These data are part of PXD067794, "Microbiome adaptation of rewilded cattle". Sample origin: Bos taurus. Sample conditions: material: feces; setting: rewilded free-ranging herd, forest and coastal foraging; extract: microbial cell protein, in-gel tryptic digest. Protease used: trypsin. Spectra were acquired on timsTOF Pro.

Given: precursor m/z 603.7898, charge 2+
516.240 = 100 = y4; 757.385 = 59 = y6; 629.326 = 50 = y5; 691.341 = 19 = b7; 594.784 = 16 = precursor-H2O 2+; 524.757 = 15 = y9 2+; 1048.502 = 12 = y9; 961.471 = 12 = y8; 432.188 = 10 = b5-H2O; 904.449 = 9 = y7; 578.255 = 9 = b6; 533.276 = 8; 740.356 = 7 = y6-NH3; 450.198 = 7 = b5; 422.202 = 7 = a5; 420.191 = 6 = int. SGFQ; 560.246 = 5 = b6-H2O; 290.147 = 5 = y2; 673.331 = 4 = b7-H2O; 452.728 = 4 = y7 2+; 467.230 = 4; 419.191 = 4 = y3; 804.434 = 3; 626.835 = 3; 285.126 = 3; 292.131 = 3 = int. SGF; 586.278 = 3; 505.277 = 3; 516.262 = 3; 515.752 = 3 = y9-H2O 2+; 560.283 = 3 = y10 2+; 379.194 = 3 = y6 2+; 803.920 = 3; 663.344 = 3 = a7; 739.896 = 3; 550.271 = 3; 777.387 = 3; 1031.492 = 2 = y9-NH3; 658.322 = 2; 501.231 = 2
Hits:
1. SASGFQLPEDR (prob. 99%)
Modifications: none | Chemical formula: C51H79N15O19 | Bonds covered: 9 of 10 | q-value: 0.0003 | From protein: Nitric oxide synthase, inducible (NOS2, Q27995) | Residues: 963-973 | Organism: Bos taurus | Order not fixed by the main ion series: D10-R11